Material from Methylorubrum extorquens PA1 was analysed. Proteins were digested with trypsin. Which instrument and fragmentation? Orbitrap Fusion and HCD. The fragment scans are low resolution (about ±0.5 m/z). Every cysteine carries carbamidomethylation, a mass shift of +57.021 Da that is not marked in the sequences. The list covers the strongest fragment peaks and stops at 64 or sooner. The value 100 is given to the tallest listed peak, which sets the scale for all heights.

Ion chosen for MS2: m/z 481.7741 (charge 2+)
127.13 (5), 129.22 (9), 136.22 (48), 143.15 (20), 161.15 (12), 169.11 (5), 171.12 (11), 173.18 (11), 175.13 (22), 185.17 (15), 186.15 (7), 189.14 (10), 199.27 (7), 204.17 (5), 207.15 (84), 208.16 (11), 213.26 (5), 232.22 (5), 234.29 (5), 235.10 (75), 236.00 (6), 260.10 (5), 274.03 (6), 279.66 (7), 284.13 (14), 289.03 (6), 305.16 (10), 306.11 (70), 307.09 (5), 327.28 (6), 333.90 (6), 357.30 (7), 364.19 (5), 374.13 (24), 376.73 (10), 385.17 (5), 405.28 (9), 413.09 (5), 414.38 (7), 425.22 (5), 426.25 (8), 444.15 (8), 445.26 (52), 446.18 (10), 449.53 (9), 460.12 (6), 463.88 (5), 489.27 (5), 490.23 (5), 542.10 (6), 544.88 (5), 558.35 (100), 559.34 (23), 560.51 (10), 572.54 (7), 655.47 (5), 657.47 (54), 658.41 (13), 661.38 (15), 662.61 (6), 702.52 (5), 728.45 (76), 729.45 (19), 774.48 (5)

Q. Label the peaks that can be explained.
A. 175.13 = y1 | 374.13 = y3 | 445.26 = y4 | 558.35 = y5 | 279.66 = y5^2+ | 657.47 = y6 | 728.45 = y7 | 235.10 = b2 | 306.11 = b3 | 405.28 = b4 | 207.15 = a2 | 136.22 = Imm-Y | 446.18 = y4 isotope | 559.34 = y5 isotope | 658.41 = y6 isotope | 729.45 = y7 isotope

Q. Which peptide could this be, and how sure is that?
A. AYAVLAAQR
Assignment confidence: near certain
Could also be: none close